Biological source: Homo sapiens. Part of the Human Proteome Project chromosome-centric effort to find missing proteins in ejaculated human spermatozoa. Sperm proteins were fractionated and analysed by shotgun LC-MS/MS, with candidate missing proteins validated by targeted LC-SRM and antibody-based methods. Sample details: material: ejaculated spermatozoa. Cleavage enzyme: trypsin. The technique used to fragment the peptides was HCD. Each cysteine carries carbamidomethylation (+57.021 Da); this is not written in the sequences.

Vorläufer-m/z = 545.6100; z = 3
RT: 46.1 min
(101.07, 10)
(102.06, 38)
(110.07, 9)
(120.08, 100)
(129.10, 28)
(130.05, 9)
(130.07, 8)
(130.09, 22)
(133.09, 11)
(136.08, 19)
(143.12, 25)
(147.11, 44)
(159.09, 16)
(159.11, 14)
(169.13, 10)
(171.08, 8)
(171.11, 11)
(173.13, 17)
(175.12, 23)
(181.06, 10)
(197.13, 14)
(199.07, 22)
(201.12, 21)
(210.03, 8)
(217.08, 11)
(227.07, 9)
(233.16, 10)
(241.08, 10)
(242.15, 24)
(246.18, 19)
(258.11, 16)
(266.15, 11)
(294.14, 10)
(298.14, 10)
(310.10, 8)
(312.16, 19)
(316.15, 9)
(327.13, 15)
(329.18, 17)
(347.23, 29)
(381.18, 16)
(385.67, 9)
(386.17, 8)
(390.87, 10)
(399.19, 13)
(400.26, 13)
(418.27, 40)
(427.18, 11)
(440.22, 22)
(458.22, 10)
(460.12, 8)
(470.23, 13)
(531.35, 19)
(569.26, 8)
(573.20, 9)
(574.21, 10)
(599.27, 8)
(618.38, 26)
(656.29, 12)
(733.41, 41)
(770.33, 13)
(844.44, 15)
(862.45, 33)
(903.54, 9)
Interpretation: ESLQESVEDSLATVK (0.99)
PTMs: none | Chemical formula: C68H115N17O29 | Precursor error: +2.1 ppm | Intensity explained: 52% | Protein match: IQ motif and ubiquitin-like domain-containing protein (IQUB, Q8NA54) | Residues: 120-134
Peak identities: 147.11: y1+, 246.18: y2+, 347.23: y3+, 418.27: y4+, 531.35: y5+, 618.38: y6+, 733.41: y7+, 862.45: y8+, 217.08: b2+, 458.22: b4+, 129.10: y1-H2O+, 130.09: y1-NH3+, 400.26: y4-H2O+, 201.12: y4-NH3++, 844.44: y8-H2O+, 199.07: b2-H2O+, 312.16: b3-H2O+, 440.22: b4-H2O+, 569.26: b5-H2O+, 656.29: b6-H2O+, 102.06: a1+, 242.15: internal-LQ, 258.11: internal-QE, 298.14: internal-ESV-H2O, 316.15: internal-ESV, 329.18: internal-SLQ, 101.07: imm Q